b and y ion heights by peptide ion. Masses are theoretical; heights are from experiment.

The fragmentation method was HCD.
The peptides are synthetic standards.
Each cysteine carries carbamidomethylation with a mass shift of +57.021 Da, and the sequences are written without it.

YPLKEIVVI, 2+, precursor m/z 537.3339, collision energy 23
132.102/37 (y1)
231.170/48 (y2)
261.123/5 (b2)
330.239/2 (y3)
374.207/2 (b3)
422.252/29 (b7^2+)
455.802/22 (y8^2+)
471.787/70 (b8^2+)
502.302/2 (b4)
631.345/2 (b5)
700.460/2 (y6)
744.429/12 (b6)
813.544/9 (y7)
843.497/100 (b7)
910.597/5 (y8)
942.566/60 (b8)

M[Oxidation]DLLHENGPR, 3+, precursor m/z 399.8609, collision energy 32
136.589/3 (y2^2+)
165.100/2 (y3^2+)
175.119/27 (y1)
263.070/6 (b2)
272.172/19 (y2)
329.193/32 (y3)
355.172/99 (y6^2+)
376.154/6 (b3)
411.714/33 (y7^2+)
443.236/65 (y4)
468.257/7 (y8^2+)
489.238/4 (b4)
525.770/9 (y9^2+)
572.279/100 (y5)
709.338/46 (y6)
822.422/8 (y7)

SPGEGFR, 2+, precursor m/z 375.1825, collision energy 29
175.119/20 (y1)
185.092/11 (b2)
242.114/4 (b3)
322.187/2 (y2)
331.666/59 (y6^2+)
379.209/22 (y3)
508.251/15 (y4)
565.273/100 (y5)
662.326/8 (y6)

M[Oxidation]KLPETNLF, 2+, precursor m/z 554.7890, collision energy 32
166.086/54 (y1)
276.138/30 (b2)
279.170/36 (y2)
308.162/3 (b5^2+)
358.686/3 (b6^2+)
389.222/54 (b3)
415.707/11 (b7^2+)
472.250/11 (b8^2+)
494.261/3 (y4)
615.317/15 (b5)
716.365/19 (b6)
720.356/8 (y6)
830.408/100 (b7)
943.492/13 (b8)

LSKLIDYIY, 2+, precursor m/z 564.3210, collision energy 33
182.081/100 (y1)
201.123/4 (b2)
295.165/15 (y2)
329.218/8 (b3)
335.710/4 (b6^2+)
442.302/18 (b4)
555.386/24 (b5)
670.413/31 (b6)
833.477/81 (b7)
927.519/3 (y7)
946.561/15 (b8)